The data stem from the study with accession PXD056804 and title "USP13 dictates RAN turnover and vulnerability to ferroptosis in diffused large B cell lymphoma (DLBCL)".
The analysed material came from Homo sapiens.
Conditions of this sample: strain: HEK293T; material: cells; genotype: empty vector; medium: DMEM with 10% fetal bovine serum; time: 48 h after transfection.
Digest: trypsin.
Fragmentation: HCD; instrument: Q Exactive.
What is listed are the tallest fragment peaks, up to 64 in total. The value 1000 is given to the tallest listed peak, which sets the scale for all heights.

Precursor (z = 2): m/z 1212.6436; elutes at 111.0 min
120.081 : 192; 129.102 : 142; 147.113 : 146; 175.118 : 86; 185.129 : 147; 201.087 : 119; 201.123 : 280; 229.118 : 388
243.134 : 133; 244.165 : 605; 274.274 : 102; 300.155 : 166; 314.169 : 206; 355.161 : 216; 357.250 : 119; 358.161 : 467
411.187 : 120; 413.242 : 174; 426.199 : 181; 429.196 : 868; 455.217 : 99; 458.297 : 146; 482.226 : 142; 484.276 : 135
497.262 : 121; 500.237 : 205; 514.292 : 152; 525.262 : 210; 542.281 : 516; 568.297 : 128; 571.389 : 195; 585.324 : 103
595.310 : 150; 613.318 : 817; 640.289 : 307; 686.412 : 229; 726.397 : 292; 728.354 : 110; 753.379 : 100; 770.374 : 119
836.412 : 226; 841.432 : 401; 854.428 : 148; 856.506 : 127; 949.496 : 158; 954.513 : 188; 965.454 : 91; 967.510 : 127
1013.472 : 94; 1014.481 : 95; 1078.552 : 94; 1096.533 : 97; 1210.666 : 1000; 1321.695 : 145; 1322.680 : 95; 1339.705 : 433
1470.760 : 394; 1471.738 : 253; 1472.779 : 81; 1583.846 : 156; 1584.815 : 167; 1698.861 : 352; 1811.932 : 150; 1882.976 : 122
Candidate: N[+0.9840]LEALALDLMEPEQAVDLTLPK [98%]
PTMs: deamidation on N1 | Elemental formula: C107H178N24O37S | Backbone bonds with an ion: 17 of 21 | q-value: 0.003 | Source protein: X-ray repair cross-complementing protein 6 (XRCC6, P12956) | Measured neutral mass: 2423.273 Da
Peak annotations:
1210.666  y_11
429.196  b_4
613.318  b_6
244.165  y_2
542.281  b_5
358.161  b_3
1339.705  y_12
841.432  b_8
1470.760  y_13
229.118  b_2
1698.861  y_15
640.289  internal PEQAVD
726.397  b_7
201.123  a_2
686.412  y_6
355.161  internal PEQ
525.262  b_5-17
314.169  internal LEA
571.389  y_5
954.513  b_9
426.199  internal PEQA
413.242  internal LALD
300.155  internal ALD
1583.846  y_14
514.292  a_5
595.310  b_6-18
1811.932  y_16
185.129  internal AL
458.297  y_4
147.113  y_1
1321.695  y_12-18
129.102  y_1-18
243.134  internal LE
856.506  y_8
1882.976  y_17
411.187  b_4-18
357.250  y_3
201.087  internal EA
585.324  a_6
1322.680  y_12-17